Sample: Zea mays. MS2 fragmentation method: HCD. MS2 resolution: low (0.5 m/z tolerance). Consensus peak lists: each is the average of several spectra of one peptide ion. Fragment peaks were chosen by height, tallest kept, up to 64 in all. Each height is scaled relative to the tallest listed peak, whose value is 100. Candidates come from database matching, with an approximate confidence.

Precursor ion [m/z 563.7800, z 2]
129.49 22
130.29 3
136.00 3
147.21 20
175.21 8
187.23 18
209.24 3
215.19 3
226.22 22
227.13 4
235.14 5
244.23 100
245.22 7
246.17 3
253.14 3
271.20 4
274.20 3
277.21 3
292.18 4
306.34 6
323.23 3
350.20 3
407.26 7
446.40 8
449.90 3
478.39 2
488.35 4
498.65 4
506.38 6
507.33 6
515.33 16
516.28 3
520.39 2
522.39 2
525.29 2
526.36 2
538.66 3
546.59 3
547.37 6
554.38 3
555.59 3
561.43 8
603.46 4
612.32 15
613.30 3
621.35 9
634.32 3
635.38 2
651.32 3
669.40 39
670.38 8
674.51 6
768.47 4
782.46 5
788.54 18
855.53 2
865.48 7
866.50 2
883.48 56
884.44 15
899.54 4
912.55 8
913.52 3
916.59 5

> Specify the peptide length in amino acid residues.
10 residues.

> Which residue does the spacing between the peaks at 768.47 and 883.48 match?
The residue matching the gap of 115.01 is aspartate (D), residue mass 115.03.

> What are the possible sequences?
1. TLGPHDFDPK | 0.99

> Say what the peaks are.
y_1 = 147.21, a_2 = 187.23, b_2 = 215.19, y_2-H2O = 226.22, y_2 or a_3 = 244.23, a_5 = 478.39, y_5 or b_6 = 621.35, b_7 = 768.47, b_8-H2O = 865.48, b_8-H2O 13C = 866.50, b_8 = 883.48, b_8 13C = 884.44, y_8 = 912.55, y_8 13C = 913.52